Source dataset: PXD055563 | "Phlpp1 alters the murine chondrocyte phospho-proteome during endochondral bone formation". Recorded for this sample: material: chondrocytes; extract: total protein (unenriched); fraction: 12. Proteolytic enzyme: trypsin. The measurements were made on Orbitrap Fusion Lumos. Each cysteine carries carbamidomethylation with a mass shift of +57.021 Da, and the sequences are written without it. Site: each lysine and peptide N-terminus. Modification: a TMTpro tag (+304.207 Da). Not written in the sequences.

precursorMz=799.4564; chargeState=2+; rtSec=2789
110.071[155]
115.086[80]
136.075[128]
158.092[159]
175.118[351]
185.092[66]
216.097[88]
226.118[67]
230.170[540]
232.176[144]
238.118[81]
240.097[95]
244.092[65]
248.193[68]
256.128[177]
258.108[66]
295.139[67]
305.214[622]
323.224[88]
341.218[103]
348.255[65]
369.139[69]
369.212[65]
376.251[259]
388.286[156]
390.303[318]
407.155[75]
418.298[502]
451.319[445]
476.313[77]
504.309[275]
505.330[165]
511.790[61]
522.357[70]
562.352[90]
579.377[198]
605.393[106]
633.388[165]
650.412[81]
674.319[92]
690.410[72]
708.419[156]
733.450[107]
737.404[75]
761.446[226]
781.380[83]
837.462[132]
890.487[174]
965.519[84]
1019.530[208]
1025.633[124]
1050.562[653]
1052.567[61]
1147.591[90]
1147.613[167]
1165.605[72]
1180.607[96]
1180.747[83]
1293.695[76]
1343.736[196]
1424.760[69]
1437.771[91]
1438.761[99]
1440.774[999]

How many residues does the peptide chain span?
Residues: 8.

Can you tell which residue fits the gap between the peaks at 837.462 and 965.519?
A gap of 128.057 fits glutamine (Q), residue mass 128.059.

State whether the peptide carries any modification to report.
Negative.

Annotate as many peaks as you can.
451.319: y1 +K | 579.377: y2 +Q | 708.419: y3 +E | 837.462: y4 +E | 965.519: y5 +Q | 1180.607: y7 +SQ | 418.298: b1 +L | 505.330: b2 +S | 633.388: b3 +Q | 761.446: b4 +Q | 890.487: b5 +E | 1019.530: b6 +E | 1147.591: b7 +Q | 562.352: y2-NH3 | 690.410: y3-H2O | 390.303: a1 | 605.393: a3 | 733.450: a4 | 305.214: whole tag

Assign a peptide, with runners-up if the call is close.
LSQQEEQK
Estimated confidence: 99%

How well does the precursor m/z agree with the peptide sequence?
With a calculated m/z of 799.4557, the error comes to +0.9 ppm.

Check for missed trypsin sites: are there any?
Missed cleavages: none.

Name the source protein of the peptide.
Lysine-specific demethylase PHF2 (Phf2, Q9WTU0), residues 935 to 942.

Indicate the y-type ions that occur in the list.
y1, y2, y3, y4, y5 and y7.